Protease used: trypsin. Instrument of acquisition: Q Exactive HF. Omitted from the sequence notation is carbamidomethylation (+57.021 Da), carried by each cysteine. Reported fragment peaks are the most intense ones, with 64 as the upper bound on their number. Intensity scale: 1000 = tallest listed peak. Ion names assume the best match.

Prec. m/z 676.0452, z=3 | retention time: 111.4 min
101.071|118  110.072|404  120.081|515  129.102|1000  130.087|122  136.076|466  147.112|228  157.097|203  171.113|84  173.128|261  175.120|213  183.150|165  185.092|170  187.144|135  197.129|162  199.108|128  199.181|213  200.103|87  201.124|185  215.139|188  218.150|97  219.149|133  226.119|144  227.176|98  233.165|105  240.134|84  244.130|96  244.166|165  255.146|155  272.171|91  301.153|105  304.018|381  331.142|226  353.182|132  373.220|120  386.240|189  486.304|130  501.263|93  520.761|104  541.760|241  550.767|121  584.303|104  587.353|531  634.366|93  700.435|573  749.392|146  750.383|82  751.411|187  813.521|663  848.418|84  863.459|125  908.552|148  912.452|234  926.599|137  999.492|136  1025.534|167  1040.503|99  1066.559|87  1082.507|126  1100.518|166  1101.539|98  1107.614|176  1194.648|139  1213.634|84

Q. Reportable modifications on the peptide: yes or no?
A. No, none.

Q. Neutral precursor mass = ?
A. 2025.114 Da = 3 × (m/z − 1.00728).

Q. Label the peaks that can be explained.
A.
157.10: a2
175.12: y1
185.09: b2
244.13: a3
255.15: y2-NH3
272.17: y2
373.22: y3
486.30: y4
541.76: b11-H2O 2+
550.77: b11 2+
587.35: y5
700.44: y6
813.52: y7
926.60: y8
999.49: b10
1082.51: b11-H2O
1100.52: b11

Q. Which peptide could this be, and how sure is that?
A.
#1 SPSGGKELENTILLTLTPR [firm]